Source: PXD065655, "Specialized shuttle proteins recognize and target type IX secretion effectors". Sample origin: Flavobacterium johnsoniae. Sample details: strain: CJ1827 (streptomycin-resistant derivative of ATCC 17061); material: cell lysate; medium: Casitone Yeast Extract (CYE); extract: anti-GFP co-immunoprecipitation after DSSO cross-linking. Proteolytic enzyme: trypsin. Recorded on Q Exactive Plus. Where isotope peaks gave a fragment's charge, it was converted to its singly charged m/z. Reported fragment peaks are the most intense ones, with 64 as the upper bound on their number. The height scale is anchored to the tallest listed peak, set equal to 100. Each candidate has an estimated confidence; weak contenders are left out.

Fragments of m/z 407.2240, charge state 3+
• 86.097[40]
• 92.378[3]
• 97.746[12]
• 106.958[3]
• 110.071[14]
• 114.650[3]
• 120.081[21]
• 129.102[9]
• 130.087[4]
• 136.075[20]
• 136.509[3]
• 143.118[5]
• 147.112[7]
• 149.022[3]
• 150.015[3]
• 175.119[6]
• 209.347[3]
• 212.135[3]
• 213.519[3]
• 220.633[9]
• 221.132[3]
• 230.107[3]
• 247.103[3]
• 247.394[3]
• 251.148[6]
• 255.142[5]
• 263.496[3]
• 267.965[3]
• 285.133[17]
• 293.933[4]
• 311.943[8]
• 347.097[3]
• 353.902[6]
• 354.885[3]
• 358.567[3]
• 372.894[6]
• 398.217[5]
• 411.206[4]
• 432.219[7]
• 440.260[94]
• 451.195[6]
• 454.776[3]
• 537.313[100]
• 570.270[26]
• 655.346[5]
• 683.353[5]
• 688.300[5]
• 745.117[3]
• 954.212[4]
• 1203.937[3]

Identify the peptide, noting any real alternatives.
FHLDGIPPAPR (0.99)

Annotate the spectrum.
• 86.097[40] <imm. L/I>
• 92.378[3] <none>
• 97.746[12] <none>
• 106.958[3] <none>
• 110.071[14] <imm. H>
• 114.650[3] <none>
• 120.081[21] <imm. F>
• 129.102[9] <none>
• 130.087[4] <none>
• 136.075[20] <none>
• 136.509[3] <none>
• 143.118[5] <none>
• 147.112[7] <none>
• 149.022[3] <none>
• 150.015[3] <none>
• 175.119[6] <y1>
• 209.347[3] <none>
• 212.135[3] <none>
• 213.519[3] <none>
• 220.633[9] <y4 2+>
• 221.132[3] <none>
• 230.107[3] <none>
• 247.103[3] <none>
• 247.394[3] <none>
• 251.148[6] <internal-HL>
• 255.142[5] <y2-NH3>
• 263.496[3] <none>
• 267.965[3] <none>
• 285.133[17] <b2>
• 293.933[4] <none>
• 311.943[8] <none>
• 347.097[3] <none>
• 353.902[6] <none>
• 354.885[3] <none>
• 358.567[3] <none>
• 372.894[6] <none>
• 398.217[5] <b3>
• 411.206[4] <none>
• 432.219[7] <none>
• 440.260[94] <y4>
• 451.195[6] <none>
• 454.776[3] <none>
• 537.313[100] <y5>
• 570.270[26] <b5>
• 655.346[5] <none>
• 683.353[5] <b6>
• 688.300[5] <none>
• 745.117[3] <none>
• 954.212[4] <none>
• 1203.937[3] <none>